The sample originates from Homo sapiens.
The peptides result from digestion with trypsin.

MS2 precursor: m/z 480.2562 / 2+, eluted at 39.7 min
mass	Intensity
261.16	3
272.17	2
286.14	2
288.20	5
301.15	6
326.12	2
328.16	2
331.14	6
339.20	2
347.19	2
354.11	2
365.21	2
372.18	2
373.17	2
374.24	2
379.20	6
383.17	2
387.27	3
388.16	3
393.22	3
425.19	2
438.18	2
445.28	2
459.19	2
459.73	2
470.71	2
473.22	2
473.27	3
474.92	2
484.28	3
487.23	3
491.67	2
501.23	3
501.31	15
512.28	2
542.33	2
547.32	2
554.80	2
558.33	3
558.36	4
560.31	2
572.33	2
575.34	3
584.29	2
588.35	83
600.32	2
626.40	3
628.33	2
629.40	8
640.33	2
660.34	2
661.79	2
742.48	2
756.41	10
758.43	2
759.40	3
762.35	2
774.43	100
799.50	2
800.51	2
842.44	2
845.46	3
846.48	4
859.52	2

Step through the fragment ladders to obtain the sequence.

The precursor, m/z 480.2562 with charge state 2+, has neutral mass 958.498 Da.

y series, C-terminal residue first, counted from water plus a proton (19.018):
y2 288.20: +269.18 = a gap that could be L/I + R
y3 387.27: +99.07 = V
y4 501.31: +114.04 = N
y5 588.35: +87.04 = S
y6 774.43: +186.08 = W
y7 845.46: +71.03 = A
Step from the last y ion to MH+: 114.05 = G with the terminal +57.02

Together the steps give (cam)-GAWSNV(269.18 Da), with each open stretch written as its mass.

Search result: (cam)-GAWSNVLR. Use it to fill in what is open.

Gap 269.18 -> LR (269.185)
The whole peptide comes to 958.498 Da, against 958.498 measured.

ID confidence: fairly confident, 85%
Interpreted peaks: y2 at 288.20 | SNV internal at 301.15 | y6-NH3++ at 379.20 | y3 at 387.27 | WSN internal at 388.16 | b4 at 459.19 | y4-NH3 at 484.28 | WSNV internal at 487.23 | y4 at 501.31 | y5 at 588.35 | y6-H2O at 756.41 | y6 at 774.43 | y7 at 845.46